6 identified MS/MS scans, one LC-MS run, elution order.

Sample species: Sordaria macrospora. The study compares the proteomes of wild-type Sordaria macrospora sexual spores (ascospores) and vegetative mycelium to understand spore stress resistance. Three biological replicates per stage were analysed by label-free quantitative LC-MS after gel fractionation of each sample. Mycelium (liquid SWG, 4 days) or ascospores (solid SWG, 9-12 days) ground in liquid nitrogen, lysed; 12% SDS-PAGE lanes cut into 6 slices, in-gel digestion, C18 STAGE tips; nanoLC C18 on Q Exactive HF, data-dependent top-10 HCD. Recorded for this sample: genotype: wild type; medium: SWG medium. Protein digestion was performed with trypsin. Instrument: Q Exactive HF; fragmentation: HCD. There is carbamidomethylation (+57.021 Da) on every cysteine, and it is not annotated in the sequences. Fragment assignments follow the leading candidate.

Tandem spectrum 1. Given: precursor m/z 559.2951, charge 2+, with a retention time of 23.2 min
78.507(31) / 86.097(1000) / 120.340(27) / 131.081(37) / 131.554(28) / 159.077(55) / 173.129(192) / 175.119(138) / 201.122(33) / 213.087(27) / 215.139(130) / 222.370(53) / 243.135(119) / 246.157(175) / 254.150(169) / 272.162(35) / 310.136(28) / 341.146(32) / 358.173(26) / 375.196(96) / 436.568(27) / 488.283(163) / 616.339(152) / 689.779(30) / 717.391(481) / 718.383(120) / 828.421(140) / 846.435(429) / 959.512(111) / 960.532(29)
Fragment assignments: 175.119: y1 +R | 246.157: y2 +A | 375.196: y3 +E | 488.283: y4 +L | 616.339: y5 +Q | 717.391: y6 +T | 846.435: y7 +E | 959.512: y8 +I | 159.077: b2 +AS | 272.162: b3 +I | 358.173: y3-NH3 | 828.421: y7-H2O | 254.150: b3-H2O | 131.081: a2 | 173.129: internal SI-CO | 201.122: internal SI | 215.139: internal IE-CO | 243.135: internal IE | 86.097: L/I immonium
Candidate peptides:
* ASIETQLEAR	secure, 99%
Modified residues: none | Cleavages seen: 8 of 9 | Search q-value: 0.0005 | Species: Sordaria macrospora

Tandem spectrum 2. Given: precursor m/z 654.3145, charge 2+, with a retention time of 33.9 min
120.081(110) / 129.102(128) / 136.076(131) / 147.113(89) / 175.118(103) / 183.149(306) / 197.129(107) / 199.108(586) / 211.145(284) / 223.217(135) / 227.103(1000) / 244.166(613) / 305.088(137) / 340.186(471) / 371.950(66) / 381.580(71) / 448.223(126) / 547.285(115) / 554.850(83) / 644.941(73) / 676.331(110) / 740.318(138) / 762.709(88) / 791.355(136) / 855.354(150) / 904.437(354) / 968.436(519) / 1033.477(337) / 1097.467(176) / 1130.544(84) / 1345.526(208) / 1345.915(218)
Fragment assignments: 147.113: y1 +K | 244.166: y2 +P | 448.223: y4 +GM(+15.99) | 740.318: y6 +EY | 855.354: y7 +D | 968.436: y8 +L | 1097.467: y9 +E | 211.145: b2 +LP | 340.186: b3 +E | 129.102: y1-H2O | 547.285: y5-CH4SO | 676.331: y6-CH4SO | 791.355: y7-CH4SO | 904.437: y8-CH4SO | 1033.477: y9-CH4SO | 183.149: a2 | 199.108: internal PE-CO | 227.103: internal PE | 136.076: Y immonium
Candidate peptides:
* LPELDEYGM(+15.99)PK	secure, 99%
Modified residues: oxidation on M9 | Cleavages seen: 7 of 10 | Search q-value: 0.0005 | Species: Sordaria macrospora

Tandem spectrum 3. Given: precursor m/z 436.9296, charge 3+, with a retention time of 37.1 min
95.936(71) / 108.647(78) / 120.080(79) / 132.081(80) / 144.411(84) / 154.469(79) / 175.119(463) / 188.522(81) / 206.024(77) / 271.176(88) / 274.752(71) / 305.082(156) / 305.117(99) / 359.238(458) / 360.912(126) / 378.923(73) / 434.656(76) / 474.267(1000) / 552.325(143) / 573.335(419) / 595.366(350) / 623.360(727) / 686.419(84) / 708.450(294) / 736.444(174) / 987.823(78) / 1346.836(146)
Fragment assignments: 175.119: y1 +R | 359.238: y3 +AL | 474.267: y4 +D | 573.335: y5 +V | 686.419: y6 +L | 552.325: b5 | 623.360: b6 +A | 736.444: b7 +L | 271.176: y2-NH3 | 595.366: a6 | 708.450: a7
Candidate peptides:
* QRPIGALVDALR	secure, 99%
Modified residues: none | Cleavages seen: 6 of 11 | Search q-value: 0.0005 | Species: Sordaria macrospora

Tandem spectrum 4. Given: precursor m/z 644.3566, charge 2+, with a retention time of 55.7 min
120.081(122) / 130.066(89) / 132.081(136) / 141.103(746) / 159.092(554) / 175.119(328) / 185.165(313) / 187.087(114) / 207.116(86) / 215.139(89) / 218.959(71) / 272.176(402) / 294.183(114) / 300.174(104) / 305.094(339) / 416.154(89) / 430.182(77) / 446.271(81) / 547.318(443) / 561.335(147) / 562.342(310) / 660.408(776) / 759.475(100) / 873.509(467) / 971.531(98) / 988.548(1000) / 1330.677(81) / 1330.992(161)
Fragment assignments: 175.119: y1 +R | 446.271: y4 +LAS | 547.318: y5 +T | 660.408: y6 +I | 759.475: y7 +V | 873.509: y8 +N | 988.548: y9 +D | 300.174: b2 +IW | 971.531: y9-NH3 | 272.176: a2 | 215.139: internal IT | 159.092: W immonium
Candidate peptides:
* IWDNVITLASR	secure, 99%
Modified residues: none | Cleavages seen: 7 of 10 | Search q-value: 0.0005 | Species: Sordaria macrospora

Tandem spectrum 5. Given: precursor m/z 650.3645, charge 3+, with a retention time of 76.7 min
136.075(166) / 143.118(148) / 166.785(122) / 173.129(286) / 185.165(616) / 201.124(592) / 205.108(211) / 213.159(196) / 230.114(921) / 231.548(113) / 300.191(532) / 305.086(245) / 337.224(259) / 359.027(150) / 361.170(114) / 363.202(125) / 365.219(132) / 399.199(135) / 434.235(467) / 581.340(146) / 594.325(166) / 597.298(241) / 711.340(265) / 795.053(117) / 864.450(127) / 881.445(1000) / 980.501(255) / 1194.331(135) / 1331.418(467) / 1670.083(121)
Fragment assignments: 363.202: y3 +TSR | 434.235: y4 +A | 597.298: y5 +Y | 711.340: y6 +N | 881.445: y8 +GL | 213.159: b2 +VL | 300.191: b3 +S | 185.165: a2 | 173.129: internal LS-CO | 201.124: internal LS | 136.075: Y immonium
Candidate peptides:
* VLSLISDGLAVGLNYATSR	probable, 90%
Modified residues: none | Cleavages seen: 7 of 18 | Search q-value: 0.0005 | Species: Sordaria macrospora

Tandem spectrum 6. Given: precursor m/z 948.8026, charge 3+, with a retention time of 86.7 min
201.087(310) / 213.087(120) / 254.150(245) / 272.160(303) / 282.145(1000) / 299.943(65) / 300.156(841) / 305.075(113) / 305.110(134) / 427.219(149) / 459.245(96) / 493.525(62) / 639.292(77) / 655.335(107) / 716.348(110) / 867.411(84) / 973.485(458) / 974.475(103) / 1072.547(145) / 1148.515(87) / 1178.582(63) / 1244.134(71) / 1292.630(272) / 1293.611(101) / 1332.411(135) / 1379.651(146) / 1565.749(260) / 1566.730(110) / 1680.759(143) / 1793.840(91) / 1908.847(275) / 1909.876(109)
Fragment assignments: 459.245: y3 +HFR | 716.348: y5 +QE | 973.485: y8 +GSI | 1072.547: y9 +V | 1292.630: y11 +GY | 1379.651: y12 +S | 1565.749: y13 +W | 1680.759: y14 +D | 1793.840: y15 +L | 201.087: b2 +(+42.01)-AS | 300.156: b3 +V | 282.145: b3-H2O | 272.160: a3 | 213.087: internal PD | 427.219: internal DPTI | 639.292: internal PDPTID
Candidate peptides:
* (+42.01)-ASVLPDPTIDLDWSGYVGSIQEHFR	probable, 90%
Modified residues: acetylation on the N-terminus | Cleavages seen: 11 of 24 | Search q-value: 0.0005 | Species: Sordaria macrospora